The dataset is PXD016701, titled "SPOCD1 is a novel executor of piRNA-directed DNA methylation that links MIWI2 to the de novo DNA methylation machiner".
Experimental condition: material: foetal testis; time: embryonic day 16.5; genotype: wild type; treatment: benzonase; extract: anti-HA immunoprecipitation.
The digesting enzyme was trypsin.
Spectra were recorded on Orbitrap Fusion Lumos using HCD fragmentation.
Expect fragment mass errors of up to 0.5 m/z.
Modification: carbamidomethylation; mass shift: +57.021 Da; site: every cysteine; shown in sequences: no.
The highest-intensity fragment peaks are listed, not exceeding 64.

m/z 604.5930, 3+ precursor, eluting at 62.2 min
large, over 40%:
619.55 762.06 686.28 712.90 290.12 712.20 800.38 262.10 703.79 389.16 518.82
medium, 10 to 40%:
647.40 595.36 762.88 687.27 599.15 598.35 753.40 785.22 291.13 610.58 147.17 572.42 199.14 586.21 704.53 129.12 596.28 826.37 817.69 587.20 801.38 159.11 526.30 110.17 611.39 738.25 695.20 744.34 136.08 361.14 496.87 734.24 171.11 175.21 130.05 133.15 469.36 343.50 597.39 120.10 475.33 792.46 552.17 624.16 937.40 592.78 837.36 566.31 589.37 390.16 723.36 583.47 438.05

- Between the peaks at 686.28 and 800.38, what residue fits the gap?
  Here the gap is 114.10, a match for asparagine (N) with its residue mass of 114.04.

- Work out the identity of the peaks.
  y1 at 175.21, y3 at 475.33, y4 at 589.37, y5 at 686.28, y6 at 800.38, y7 at 937.40, y7++ at 469.36, y8++ at 526.30, y10++ at 619.55, y11++ at 712.20, y12++ at 762.06, y13++ at 826.37, b2 at 290.12, b3 at 389.16, a2 at 262.10, y2 or a3 at 361.14, Imm-H at 110.17, Imm-W at 159.11, b3 M+1 at 390.16, y5 M+1 at 687.27, y6 M+1 at 801.38

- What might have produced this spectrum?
  CEVWGENHNPNNWR (99%)